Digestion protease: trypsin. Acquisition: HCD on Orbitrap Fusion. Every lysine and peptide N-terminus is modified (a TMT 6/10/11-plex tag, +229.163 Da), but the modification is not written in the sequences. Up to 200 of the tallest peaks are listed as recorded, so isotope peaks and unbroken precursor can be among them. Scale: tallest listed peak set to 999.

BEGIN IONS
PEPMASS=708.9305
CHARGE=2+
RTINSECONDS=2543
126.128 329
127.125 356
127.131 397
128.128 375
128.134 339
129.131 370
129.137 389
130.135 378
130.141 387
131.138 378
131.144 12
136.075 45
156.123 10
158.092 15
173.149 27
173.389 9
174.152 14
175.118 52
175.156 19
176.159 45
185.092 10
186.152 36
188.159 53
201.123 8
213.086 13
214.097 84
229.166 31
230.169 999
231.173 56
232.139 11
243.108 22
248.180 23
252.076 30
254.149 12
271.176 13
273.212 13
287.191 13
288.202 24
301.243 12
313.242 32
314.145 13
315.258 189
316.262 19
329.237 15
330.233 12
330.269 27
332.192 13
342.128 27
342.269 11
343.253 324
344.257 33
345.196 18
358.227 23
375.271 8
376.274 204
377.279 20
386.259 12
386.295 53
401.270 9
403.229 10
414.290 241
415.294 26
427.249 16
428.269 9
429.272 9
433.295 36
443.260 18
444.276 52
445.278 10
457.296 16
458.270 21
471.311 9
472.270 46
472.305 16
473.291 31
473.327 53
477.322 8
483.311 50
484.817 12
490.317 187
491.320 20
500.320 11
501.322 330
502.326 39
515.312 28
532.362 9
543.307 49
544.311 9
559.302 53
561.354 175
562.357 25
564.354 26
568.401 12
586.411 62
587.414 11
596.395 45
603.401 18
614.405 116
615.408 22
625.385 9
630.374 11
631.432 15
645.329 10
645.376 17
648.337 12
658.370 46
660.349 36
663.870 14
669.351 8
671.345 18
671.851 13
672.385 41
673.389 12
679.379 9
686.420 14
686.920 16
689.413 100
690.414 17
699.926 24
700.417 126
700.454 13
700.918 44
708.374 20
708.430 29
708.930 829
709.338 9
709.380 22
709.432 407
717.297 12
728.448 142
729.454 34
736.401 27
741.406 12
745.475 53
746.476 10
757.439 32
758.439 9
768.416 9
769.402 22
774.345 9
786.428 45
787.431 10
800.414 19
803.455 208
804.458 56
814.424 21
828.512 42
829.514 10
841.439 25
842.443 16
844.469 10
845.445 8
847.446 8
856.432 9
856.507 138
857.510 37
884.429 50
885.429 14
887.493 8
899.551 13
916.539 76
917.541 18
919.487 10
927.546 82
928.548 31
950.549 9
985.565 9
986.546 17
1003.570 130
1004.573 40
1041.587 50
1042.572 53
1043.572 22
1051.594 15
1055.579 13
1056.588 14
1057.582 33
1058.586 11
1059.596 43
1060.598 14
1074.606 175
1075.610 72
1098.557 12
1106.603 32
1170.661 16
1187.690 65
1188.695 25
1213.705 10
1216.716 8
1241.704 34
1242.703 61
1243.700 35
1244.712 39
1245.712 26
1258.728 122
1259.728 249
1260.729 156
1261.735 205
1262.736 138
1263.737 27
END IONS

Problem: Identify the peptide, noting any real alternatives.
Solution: LASINQANK
Estimated confidence: secure
Runners-up: none found

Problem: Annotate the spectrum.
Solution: 126.128 = tag reporter, 127.125 = tag reporter, 127.131 = tag reporter, 128.128 = tag reporter, 128.134 = tag reporter, 129.131 = tag reporter, 129.137 = tag reporter, 130.135 = tag reporter, 130.141 = tag reporter, 131.138 = tag reporter, 131.144 = tag reporter, 201.123 = SI internal, 230.169 = tag ion, 231.173 = tag ion+i, 243.108 = NQ internal, 314.145 = NQA internal, 315.258 = a1, 316.262 = a1+i, 343.253 = b1, 344.257 = b1+i, 376.274 = y1, 377.279 = y1+i, 386.295 = a2, 414.290 = b2, 415.294 = b2+i, 472.305 = y2-H2O, 473.291 = y2-NH3, 473.327 = a3, 483.311 = b3-H2O, 490.317 = y2, 491.320 = y2+i, 501.322 = b3, 502.326 = b3+i, 561.354 = y3, 562.357 = y3+i, 586.411 = a4, 587.414 = a4+i, 596.395 = b4-H2O, 614.405 = b4, 615.408 = b4+i, 672.385 = y4-NH3, 673.389 = y4-NH3+i, 689.413 = y4, 690.414 = y4+i, 699.926 = prec-H2O(2+), 700.417 = prec-NH3(2+), 700.454 = a5, 700.918 = prec-NH3(2+)+i, 708.930 = prec(2+), 709.432 = prec(2+)+i, 728.448 = b5, 729.454 = b5+i, 786.428 = y5-NH3, 787.431 = y5-NH3+i, 803.455 = y5, 804.458 = y5+i, 828.512 = a6, 829.514 = a6+i, 856.507 = b6, 857.510 = b6+i, 899.551 = a7, 916.539 = y6, 917.541 = y6+i, 927.546 = b7, 928.548 = b7+i, 985.565 = y7-H2O, 986.546 = y7-NH3, 1003.570 = y7, 1004.573 = y7+i, 1041.587 = b8, 1056.588 = y8-H2O, 1057.582 = y8-NH3, 1058.586 = y8-NH3+i, 1074.606 = y8, 1075.610 = y8+i

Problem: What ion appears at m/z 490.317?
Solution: Peak at m/z 490.317, assigned y2: the last 2 residues (NK), charge 1+.

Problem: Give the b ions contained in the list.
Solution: b1, b2, b3, b4, b5, b6, b7 and b8.

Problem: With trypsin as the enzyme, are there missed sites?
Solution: No missed sites.

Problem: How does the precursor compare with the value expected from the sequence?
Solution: Since the calculated m/z is 708.9324, the error works out to -2.7 ppm.